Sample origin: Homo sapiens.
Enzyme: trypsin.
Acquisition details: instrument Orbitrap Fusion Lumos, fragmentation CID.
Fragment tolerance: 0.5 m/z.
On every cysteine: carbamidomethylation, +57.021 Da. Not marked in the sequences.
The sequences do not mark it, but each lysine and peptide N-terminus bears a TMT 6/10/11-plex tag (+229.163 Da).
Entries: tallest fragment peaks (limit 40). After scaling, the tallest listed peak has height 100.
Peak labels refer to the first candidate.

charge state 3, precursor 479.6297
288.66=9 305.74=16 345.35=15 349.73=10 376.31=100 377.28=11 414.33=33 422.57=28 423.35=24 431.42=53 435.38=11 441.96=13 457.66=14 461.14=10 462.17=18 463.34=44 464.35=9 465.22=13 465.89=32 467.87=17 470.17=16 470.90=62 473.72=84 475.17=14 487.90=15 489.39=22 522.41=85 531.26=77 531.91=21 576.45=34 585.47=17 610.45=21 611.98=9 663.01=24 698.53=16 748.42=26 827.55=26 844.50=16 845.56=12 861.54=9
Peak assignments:
ion	m/z
y1 +K	376.31
y2 +L	489.39
y3 +S	576.45
y4^2 +I	345.35
b4	748.42
b5 +I	861.54
b5^2	431.42
b6^2 +S	475.17
b7^2 +L	531.26
b7-H2O^2	522.41
b6-H2O^2 or y6^2	465.89
precursor-H2O^3	473.72
y1 M+1	377.28
Putative IDs:
  EFEIISLK, 0.90
  ELIIEFSK, 0.05
The fragments do not clearly separate these candidates.
Mods: only the fixed ones; Monoisotopic mass: 1435.8692 Da; Backbone bonds with an ion: 4 of 7; Source protein: Nesprin-2 (SYNE2, Q8WXH0); Position in protein: 1172-1179; Organism: Homo sapiens; Neutral mass: 1435.867 Da